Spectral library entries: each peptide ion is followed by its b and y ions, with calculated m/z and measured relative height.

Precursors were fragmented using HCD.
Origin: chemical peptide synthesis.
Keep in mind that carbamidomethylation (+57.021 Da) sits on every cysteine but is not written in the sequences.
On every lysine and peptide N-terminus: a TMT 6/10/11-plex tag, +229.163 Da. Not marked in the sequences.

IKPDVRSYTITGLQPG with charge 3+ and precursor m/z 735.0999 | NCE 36
173.092:10000 (y2)
301.151:100 (y3)
343.254:600 (b1)
350.760:300 (b2(2+))
456.800:1300 (b4(2+))
584.384:200 (b6(2+))
700.512:700 (b2)
709.432:100 (b8(2+))
759.956:800 (b9(2+))
816.498:700 (b10(2+))
867.022:900 (b11(2+))
895.532:6802 (b12(2+))
912.592:3101 (b4)
952.074:3301 (b13(2+))
1016.104:2500 (b14(2+))

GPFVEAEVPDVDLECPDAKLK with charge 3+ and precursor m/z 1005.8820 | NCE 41
287.192:3201 (b1)
376.276:3899 (y1)
384.244:700 (b2)
423.812:200 (y3(2+))
459.331:4099 (y4(2+))
489.360:2300 (y2)
516.845:300 (y5(2+))
531.313:5298 (b3)
565.371:2000 (y6(2+))
630.381:5698 (b4)
645.386:1100 (y7(2+))
709.908:200 (y8(2+))
759.424:6699 (b5)
766.450:600 (y9(2+))
830.461:4600 (b6)
846.618:900 (y3)
917.655:2500 (y4)
959.504:10000 (b7)
1032.682:400 (y5)
1058.572:2700 (b8)
1129.734:2000 (y6)
1270.652:400 (b10)
1289.765:500 (y7)
1418.808:200 (y8)
1484.747:200 (b12)
1531.892:100 (y9)

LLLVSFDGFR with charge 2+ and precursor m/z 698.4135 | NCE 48
175.119:5698 (y1)
322.187:400 (y2)
343.254:6699 (b1)
379.209:10000 (y3)
456.338:5601 (b2)
494.236:400 (y4)
569.422:4399 (b3)
641.304:200 (y5)
668.491:1400 (b4)
728.336:400 (y6)
755.523:800 (b5)
827.405:300 (y7)
940.489:400 (y8)
1017.618:200 (b7)
1053.573:600 (y9)

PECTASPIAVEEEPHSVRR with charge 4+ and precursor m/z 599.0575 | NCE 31
175.119:800 (y1)
376.220:1000 (y6(2+))
440.741:400 (y7(2+))
456.266:1000 (b2)
505.262:900 (y8(2+))
506.939:3101 (y13(3+))
535.950:400 (y14(3+))
569.784:1899 (y9(2+))
593.311:800 (y16(3+))
616.296:1000 (b3)
619.318:3501 (y10(2+))
654.836:8901 (y11(2+))
711.378:3101 (y12(2+))
717.344:2200 (b4)
759.905:10000 (y13(2+))
788.381:2900 (b5)
803.421:4299 (y14(2+))
838.939:700 (y15(2+))
875.413:3899 (b6)
880.475:200 (y7)
889.463:300 (y16(2+))
982.467:500 (b16(2+))

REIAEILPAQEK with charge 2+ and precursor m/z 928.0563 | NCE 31
376.276:6001 (y1)
386.271:2000 (b1)
801.467:10000 (y5)
828.478:2000 (b5)
914.551:2000 (y6)
941.562:2000 (b6)
1054.646:6001 (b7)
1479.837:2000 (b11)

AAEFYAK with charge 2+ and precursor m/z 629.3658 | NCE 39
301.207:7100 (b1)
372.244:4099 (b2)
376.276:6899 (y1)
447.313:5601 (y2)
501.287:10000 (b3)
610.376:4600 (y3)
648.355:6602 (b4)
757.445:3899 (y4)
811.419:4700 (b5)
882.456:2100 (b6)
886.487:1899 (y5)
957.524:3000 (y6)

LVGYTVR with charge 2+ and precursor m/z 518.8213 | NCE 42
175.119:10000 (y1)
274.187:1000 (y2)
343.254:4700 (b1)
442.323:2400 (b2)
499.344:5400 (b3)
538.298:300 (y4)
595.320:1400 (y5)
662.407:3999 (b4)
694.388:2100 (y6)
763.455:2100 (b5)

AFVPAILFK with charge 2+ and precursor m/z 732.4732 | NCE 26
301.207:1500 (b1)
376.276:1200 (y1)
448.276:2300 (b2)
459.305:300 (y6(2+))
523.344:1000 (y2)
547.344:9399 (b3)
636.428:1100 (y3)
715.434:500 (b5)
749.512:400 (y4)
820.549:300 (y5)
828.518:900 (b6)
917.602:10000 (y6)
941.602:700 (b7)
1016.671:1100 (y7)
1088.671:700 (b8)
1163.739:1200 (y8)

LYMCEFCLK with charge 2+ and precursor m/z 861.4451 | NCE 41
343.254:10000 (b1)
376.276:5601 (y1)
489.360:2600 (y2)
506.318:7300 (b2)
637.358:3000 (b3)
649.390:2800 (y3)
796.459:2000 (y4)
797.389:2000 (b4)
925.501:700 (y5)
926.431:3101 (b5)
1073.500:1100 (b6)
1085.532:1000 (y6)
1216.573:700 (y7)
1233.530:800 (b7)
1346.615:100 (b8)
1379.636:600 (y8)

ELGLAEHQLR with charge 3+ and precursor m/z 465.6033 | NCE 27
175.119:1801 (y1)
277.164:8701 (y4(2+))
288.203:1899 (y2)
341.685:1700 (y5(2+))
359.213:900 (b1)
377.204:4299 (y6(2+))
416.262:6001 (y3)
433.746:700 (y7(2+))
462.257:400 (y8(2+))
472.297:1000 (b2)
490.274:3000 (b7(2+))
518.799:600 (y9(2+))
529.318:10000 (b3)
553.320:8599 (y4)
554.303:3401 (b8(2+))
610.845:700 (b9(2+))
642.402:8599 (b4)
682.363:4700 (y5)
713.440:5098 (b5)
753.400:3501 (y6)
842.482:4299 (b6)
866.484:100 (y7)
923.506:200 (y8)
979.541:100 (b7)

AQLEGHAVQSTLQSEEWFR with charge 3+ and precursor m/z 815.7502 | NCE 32
175.119:1000 (y1)
301.207:300 (b1)
322.187:300 (y2)
429.266:400 (b2)
433.240:9399 (b6(2+))
468.759:10000 (b7(2+))
491.225:200 (y7(2+))
508.267:1000 (y3)
518.293:3701 (b8(2+))
542.350:800 (b3)
582.322:3201 (b9(2+))
625.838:800 (b10(2+))
637.309:600 (y4)
671.393:1600 (b4)
676.362:200 (b11(2+))
728.414:3799 (b5)
732.904:200 (b12(2+))
766.352:400 (y5)
796.933:300 (b13(2+))
840.449:200 (b14(2+))
853.384:1801 (y6)
859.418:200 (y14(2+))
865.473:1000 (b6)
936.510:800 (b7)
969.492:200 (b16(2+))
981.442:2000 (y7)
1035.578:700 (b8)
1094.526:1600 (y8)
1136.066:200 (b18(2+))
1195.574:1500 (y9)
1282.606:3000 (y10)
1410.665:2900 (y11)
1509.733:1500 (y12)
1580.770:600 (y13)